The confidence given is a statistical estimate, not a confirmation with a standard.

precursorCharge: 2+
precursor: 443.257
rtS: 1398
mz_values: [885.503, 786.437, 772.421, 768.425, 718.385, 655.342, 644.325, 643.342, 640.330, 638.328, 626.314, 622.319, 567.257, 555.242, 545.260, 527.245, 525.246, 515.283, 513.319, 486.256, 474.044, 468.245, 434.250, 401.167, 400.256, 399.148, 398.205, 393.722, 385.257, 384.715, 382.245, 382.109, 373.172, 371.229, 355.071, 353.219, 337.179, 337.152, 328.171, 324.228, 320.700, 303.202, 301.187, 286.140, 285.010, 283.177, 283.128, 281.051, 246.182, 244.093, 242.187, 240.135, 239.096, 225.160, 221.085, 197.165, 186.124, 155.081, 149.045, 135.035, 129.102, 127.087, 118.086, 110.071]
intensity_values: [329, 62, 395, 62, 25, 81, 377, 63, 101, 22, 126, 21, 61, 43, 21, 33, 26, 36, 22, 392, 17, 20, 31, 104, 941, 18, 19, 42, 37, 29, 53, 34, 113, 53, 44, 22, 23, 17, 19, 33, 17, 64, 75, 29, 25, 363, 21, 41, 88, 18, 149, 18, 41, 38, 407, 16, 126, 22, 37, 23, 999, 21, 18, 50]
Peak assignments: 118.086: y1, 127.087: internal-PG-CO, 155.081: internal-PG, 186.124: internal-GK, 225.160: b2-NH3, 242.187: b2, 246.182: y2, 283.177: internal-PGK, 303.202: y3, 353.219: b3-H2O, 371.229: b3, 373.172: internal-KED, 382.245: y4-H2O, 384.715: b7 2+, 398.205: internal-DPGK, 399.148: internal-EDPG, 400.256: y4, 434.250: parent-H2O 2+, 468.245: b4-H2O, 486.256: b4, 515.283: y5, 622.319: b6-H2O, 626.314: y6-H2O, 640.330: b6, 644.325: y6, 768.425: b7, 772.421: y7, 885.503: parent
ID: LKEDPGKV
Confidence in the match: high
Elemental formula: C39H68N10O13 | Calculated mass: 884.4967 Da | Intensity explained: 60% | From protein: Glutamine--tRNA ligase (QARS1, P47897) | Position in protein: 768-775 | Organism: Homo sapiens | Neutral mass: 884.499 Da | Order taken from the database: none

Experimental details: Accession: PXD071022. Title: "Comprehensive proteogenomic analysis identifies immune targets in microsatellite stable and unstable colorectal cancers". Sample: Homo sapiens. Experimental condition: material: primary tumor tissue (colon); clinical group: colorectal adenocarcinoma; extract: HLA class I peptides (W6/32 immunoprecipitation). No enzymatic digestion preceded the measurement of these peptides. Recorded on Orbitrap Ascend.